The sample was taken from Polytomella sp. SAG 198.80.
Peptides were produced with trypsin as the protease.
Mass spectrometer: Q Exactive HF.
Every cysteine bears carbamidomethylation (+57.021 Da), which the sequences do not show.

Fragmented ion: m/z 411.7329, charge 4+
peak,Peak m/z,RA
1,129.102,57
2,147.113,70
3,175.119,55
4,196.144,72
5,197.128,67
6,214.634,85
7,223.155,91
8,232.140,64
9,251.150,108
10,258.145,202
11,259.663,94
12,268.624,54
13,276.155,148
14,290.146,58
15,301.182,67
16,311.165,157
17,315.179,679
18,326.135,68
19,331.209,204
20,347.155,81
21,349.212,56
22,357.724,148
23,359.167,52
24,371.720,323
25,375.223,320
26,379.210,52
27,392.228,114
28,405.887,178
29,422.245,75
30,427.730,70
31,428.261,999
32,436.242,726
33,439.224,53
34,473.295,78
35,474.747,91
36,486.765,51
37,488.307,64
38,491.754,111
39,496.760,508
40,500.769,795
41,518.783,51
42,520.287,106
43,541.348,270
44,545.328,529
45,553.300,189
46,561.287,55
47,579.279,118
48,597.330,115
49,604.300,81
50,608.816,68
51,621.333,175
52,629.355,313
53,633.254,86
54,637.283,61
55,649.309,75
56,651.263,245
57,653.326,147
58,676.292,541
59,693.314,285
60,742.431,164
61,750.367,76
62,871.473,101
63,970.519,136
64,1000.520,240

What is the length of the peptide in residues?
A total of 14 residues.

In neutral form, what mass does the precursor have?
It is 1642.902 Da, since (m/z − 1.00728) × 4 gives that value.

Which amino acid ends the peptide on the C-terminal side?
That is lysine (K).

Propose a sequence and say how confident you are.
HILHQLEEVGLVEK
Certainty: 0.99
Other candidates: none close

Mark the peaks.
y1-H2O+ 129.102 | y1+ 147.113 | a2+ 223.155 | b2+ 251.150 | y2-H2O+ 258.145 | y2+ 276.155 | b5++ 315.179 | b6++ 371.720 | y3+ 375.223 | int. LHQ 379.210 | b7-NH3++ 427.730 | b7++ 436.242 | y4+ 488.307 | b8-H2O++ 491.754 | y5+ 545.328 | b5+ 629.355 | b6+ 742.431 | b7+ 871.473 | b8+ 1000.520

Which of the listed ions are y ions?
y1, y2, y3, y4 and y5.